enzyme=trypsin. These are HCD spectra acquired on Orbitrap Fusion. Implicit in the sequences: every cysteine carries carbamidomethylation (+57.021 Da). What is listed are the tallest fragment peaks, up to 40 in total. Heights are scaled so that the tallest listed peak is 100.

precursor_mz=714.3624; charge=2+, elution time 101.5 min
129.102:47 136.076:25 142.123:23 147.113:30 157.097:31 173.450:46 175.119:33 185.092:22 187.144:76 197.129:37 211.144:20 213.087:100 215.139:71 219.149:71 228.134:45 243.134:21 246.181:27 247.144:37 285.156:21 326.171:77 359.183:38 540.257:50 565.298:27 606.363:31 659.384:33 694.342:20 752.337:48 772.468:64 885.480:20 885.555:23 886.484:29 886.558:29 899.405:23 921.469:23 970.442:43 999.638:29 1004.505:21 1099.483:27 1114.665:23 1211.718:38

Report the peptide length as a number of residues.
Peptide length = 12 residues.

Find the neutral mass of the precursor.
By the relation M = (m/z − 1.00728) × 2, M is 1426.710 Da.

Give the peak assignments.
| m/z | ion |
|---|---|
| 219.149 | a2 |
| 129.102 | y1-H2O |
| 247.144 | b2 |
| 147.113 | y1 |
| 246.181 | y2 |
| 565.298 | y5 |
| 921.469 | y8 |
| 1004.505 | y9-CH4SO |
| 694.342 | y6 |

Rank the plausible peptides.
- FVIM[Oxidation]NLEGFDVK | 0.90